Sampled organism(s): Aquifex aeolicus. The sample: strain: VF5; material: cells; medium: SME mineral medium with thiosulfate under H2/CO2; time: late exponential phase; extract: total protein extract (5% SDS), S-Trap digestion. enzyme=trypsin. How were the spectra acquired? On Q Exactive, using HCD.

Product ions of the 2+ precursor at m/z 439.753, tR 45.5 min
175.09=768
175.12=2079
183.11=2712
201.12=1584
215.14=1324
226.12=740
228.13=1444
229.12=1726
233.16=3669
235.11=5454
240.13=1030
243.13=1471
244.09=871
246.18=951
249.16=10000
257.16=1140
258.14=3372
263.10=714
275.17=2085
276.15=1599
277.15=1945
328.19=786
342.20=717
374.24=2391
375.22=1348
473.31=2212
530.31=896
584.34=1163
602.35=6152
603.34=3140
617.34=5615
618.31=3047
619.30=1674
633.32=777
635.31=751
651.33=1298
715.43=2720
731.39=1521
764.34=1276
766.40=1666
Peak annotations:
249.16: a(2)
257.16: y(2)-H2O
258.14: y(2)-NH3
275.17: y(2)
277.15: b(2)
328.19: int(EVV)
342.20: int(LEV)
374.24: y(3)
473.31: y(4)
584.34: y(5)-H2O
602.35: y(5)
715.43: y(6)
Best hit: YLEVVQK (confidence 99%)
Theoretical neutral mass: 877.4909 Da; Intensity explained: 40%; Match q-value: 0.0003; Source protein: Small ribosomal subunit protein uS15 (rpsO, O66594); Location: 78-84; Protein's organism: Aquifex aeolicus; Observed mass: 877.491 Da